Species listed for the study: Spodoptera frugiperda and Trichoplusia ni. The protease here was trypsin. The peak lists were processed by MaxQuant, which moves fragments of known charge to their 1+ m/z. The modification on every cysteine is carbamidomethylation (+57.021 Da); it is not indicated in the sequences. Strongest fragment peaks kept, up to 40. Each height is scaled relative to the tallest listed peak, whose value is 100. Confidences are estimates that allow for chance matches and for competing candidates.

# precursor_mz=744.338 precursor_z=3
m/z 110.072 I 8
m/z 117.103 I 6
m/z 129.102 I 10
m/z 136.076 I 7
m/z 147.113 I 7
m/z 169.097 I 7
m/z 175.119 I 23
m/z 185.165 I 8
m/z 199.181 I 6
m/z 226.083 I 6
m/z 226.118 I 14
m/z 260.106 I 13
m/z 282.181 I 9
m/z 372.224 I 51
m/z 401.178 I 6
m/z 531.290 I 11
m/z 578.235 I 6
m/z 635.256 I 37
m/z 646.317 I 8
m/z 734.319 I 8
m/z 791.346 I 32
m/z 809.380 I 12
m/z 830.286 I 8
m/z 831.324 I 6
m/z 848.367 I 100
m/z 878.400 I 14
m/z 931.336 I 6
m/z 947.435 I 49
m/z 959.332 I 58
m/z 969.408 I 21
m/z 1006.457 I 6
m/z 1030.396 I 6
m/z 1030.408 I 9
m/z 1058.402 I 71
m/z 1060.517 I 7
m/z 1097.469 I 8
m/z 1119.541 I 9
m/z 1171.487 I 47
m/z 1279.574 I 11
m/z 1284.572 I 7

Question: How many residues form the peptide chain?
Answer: It contains 21 residues.

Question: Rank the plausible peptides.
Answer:
1) AMAHCGSDEVLIVGGVGCNER [0.99]

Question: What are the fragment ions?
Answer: 110.072 (imm(H)), 175.119 (y1), 401.178 (y3-17), 578.235 (y4), 635.256 (y5), 734.319 (y6), 791.346 (y7), 830.286 (b8), 848.367 (y8), 931.336 (a9), 947.435 (y9), 959.332 (b9), 1006.457 (y19-17^2+), 1030.408 (a10), 1058.402 (b10), 1060.517 (y10), 1171.487 (b11), 1284.572 (b12)

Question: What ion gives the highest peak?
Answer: That peak, m/z 848.367, is y8: the last 8 residues (GGVGCNER), charge 1+.

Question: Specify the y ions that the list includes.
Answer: y1, y4, y5, y6, y7, y8, y9 and y10.

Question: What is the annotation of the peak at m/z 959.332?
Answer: Peak m/z 959.332 -> b9: the first 9 residues (AMAHCGSDE), charge 1+.